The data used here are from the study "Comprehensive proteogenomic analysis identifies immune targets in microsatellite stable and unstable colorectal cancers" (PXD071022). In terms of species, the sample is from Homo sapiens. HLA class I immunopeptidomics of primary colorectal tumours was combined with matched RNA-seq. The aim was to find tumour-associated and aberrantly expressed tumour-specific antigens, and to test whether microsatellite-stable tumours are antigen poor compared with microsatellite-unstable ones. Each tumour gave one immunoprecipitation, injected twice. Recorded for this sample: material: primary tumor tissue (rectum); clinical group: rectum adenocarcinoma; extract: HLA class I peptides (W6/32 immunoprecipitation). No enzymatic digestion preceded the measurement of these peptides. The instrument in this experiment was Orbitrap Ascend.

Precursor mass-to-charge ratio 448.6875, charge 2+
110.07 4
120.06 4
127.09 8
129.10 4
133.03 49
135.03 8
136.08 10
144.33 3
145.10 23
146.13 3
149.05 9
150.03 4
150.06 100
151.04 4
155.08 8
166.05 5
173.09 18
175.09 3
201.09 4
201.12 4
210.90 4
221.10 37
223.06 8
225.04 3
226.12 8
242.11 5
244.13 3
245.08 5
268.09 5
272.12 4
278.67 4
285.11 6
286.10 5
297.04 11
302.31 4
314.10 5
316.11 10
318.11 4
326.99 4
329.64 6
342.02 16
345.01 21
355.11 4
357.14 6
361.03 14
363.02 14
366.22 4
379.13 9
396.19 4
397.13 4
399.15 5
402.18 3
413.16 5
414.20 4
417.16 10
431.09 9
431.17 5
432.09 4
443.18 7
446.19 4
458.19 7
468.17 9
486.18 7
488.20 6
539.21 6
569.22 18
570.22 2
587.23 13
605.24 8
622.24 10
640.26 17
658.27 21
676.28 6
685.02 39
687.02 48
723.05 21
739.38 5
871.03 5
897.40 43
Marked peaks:
  150.06 y1 +M
  221.10 y2 +A
  173.09 b2 +TA
  417.16 b4 +ED
  605.24 b6 +ST
  676.28 b7 +A
  155.08 b2-H2O
  399.15 b4-H2O
  486.18 b5-H2O
  587.23 b6-H2O
  658.27 b7-H2O
  145.10 a2
  226.12 internal-TAA-H2O
  244.13 internal-TAA
  316.11 internal-AED
First choice: TAEDSTAAM
Match confidence: 99%
Molecular formula: C34H57N9O17S
Monoisotopic mass: 895.3593 Da
Mass error: +1.3 ppm
Bond coverage: 5 of 8
Protein: RNA-binding protein 47 (RBM47, A0AV96)
Protein positions: 2-10
Taxon: Homo sapiens
Order taken from the database: T1-A2, E3-D4, S5-T6